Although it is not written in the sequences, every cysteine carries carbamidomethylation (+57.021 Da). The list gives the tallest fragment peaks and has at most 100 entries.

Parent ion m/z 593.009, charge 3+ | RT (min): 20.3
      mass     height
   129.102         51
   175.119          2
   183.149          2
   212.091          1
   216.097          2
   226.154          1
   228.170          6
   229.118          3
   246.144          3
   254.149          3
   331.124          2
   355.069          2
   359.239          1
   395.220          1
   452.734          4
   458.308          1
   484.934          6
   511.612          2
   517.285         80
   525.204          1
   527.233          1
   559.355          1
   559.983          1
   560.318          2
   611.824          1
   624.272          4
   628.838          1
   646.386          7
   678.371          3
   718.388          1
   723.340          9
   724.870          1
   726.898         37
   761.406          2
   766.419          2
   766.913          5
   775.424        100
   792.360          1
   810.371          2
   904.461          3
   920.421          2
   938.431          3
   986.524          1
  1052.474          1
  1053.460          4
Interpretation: VKPPVRNPQN(+0.98)STVLAR
Estimated confidence: 90%
Not ruled out: VKPPVRNPQ(+0.98)NSTVLAR (5%)
Modified residues: deamidation on N10
Molecular formula: C77H133N25O23
Intensity explained: 70%
Organism: Homo sapiens
Peak identities, taking the likeliest candidate: 175.12: y1 | 226.15: internal-KP | 228.17: b2 | 331.12: internal-QN(+0.98)S | 359.24: y3 | 458.31: y4 | 484.93: y13+++ | 517.29: y14+++ | 559.36: y5 | 559.98: y15+++ | 560.32: y15+++ 13C | 628.84: y11++ | 646.39: y6 | 678.37: y12++ | 718.39: y13-NH3++ | 726.90: y13++ | 761.41: y7 | 766.91: y14-NH3++ | 775.42: y14++ | 986.52: y9

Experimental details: Organism: Homo sapiens. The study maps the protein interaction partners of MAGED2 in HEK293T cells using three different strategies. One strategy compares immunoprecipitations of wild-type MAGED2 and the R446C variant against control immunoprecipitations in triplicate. Experimental condition: strain: HEK293T; material: cells. The protease here was trypsin. Precursors were fragmented using HCD.